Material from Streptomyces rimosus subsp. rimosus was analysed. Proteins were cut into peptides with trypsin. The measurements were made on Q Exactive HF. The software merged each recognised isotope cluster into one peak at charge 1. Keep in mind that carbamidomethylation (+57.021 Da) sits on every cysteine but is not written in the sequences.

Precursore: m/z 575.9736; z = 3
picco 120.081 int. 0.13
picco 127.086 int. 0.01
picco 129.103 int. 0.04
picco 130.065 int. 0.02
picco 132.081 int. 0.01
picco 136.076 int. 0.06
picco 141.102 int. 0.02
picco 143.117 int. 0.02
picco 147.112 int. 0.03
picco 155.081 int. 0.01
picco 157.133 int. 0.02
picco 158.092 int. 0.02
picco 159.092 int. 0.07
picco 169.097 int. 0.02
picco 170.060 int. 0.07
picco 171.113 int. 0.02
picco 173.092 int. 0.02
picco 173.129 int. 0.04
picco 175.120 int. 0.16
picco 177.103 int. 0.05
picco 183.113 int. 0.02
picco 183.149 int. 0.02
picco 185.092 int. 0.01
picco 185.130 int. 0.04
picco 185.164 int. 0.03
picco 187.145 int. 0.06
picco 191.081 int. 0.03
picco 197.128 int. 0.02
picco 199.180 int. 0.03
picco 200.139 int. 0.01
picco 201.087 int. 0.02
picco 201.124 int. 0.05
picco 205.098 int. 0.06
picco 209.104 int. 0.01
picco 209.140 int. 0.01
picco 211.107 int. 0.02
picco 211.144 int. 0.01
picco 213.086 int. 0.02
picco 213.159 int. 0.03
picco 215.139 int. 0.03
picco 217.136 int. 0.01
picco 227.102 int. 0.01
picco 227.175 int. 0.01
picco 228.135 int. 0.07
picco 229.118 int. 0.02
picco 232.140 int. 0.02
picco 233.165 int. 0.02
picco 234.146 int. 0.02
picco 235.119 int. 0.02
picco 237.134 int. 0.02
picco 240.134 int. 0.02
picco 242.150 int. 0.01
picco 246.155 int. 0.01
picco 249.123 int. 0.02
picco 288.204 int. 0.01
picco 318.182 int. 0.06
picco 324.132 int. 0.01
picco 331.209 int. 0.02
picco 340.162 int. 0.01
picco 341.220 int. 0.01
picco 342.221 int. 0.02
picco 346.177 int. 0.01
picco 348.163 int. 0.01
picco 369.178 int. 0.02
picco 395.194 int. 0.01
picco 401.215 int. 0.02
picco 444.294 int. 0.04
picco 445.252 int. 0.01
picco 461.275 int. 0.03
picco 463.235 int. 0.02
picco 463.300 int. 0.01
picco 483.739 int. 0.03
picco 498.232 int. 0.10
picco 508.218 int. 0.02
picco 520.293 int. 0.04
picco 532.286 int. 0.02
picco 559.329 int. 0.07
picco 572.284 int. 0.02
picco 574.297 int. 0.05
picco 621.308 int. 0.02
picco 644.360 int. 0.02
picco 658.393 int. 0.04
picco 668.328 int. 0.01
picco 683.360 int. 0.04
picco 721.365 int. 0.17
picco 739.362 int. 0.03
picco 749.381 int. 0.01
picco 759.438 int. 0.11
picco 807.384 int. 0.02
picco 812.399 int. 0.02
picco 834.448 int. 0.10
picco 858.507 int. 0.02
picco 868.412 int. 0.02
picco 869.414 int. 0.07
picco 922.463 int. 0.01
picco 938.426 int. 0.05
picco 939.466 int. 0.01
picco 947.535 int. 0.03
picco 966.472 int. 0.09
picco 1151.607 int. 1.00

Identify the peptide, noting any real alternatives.
1) LAEADPAAEVTVDLVGR (prob. 99%)

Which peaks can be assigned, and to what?
- 157.133: a2+
- 158.092: y1-NH3+
- 175.120: y1+
- 185.130: b2+
- 232.140: y2+
- 331.209: y3+
- 444.294: y4+
- 559.329: y5+
- 658.393: y6+
- 668.328: b7+
- 721.365: b8-H2O+
- 739.362: b8+
- 759.438: y7+
- 858.507: y8+
- 868.412: b9+

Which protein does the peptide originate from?
3-isopropylmalate dehydratase small subunit (leuD2, A0ABY3YZF8), residues 126 to 142.

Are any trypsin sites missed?
Zero missed sites.

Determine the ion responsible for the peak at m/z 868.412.
Ion b9+ is the peak at m/z 868.412: the first 9 residues (LAEADPAAE), charge 1+.